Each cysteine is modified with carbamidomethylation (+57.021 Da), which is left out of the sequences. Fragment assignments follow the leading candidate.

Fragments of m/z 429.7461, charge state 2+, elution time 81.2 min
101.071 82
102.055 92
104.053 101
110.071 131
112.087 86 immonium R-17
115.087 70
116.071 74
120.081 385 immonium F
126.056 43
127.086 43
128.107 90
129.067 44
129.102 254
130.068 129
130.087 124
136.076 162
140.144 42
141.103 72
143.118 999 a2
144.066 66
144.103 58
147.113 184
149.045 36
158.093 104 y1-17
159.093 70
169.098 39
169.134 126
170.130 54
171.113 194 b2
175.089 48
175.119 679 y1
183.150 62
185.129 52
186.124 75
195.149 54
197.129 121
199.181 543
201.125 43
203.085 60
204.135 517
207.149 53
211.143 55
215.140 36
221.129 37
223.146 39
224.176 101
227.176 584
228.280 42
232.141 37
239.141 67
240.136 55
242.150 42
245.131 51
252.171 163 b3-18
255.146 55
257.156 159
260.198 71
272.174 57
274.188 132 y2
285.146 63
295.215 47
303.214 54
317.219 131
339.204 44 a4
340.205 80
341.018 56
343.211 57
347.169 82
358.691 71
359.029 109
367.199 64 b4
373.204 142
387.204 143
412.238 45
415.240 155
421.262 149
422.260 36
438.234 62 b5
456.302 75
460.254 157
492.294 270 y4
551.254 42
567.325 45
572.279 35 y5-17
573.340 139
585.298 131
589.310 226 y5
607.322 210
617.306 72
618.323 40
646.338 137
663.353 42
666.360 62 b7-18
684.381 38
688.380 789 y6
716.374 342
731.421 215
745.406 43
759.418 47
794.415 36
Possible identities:
  GIVD(-h2o)AFVR (0.85)
Error: +2.0 ppm
Matched intensity: 33%
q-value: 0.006
Source protein: ADP/ATP translocase (ANT, Q86PG2)
Location: 55-62
Protein's organism: Bombyx mori

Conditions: The sample was taken from Bombyx mori. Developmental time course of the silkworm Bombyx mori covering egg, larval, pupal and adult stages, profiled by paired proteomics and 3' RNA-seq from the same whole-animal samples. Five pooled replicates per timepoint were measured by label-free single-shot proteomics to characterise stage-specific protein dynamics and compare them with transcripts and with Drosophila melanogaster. Conditions of this sample: material: whole animal; time: pupa, day 3 post-pupation; stage: pupa. enzyme=trypsin. The spectra come from Orbitrap Exploris 480, and fragmentation was by HCD.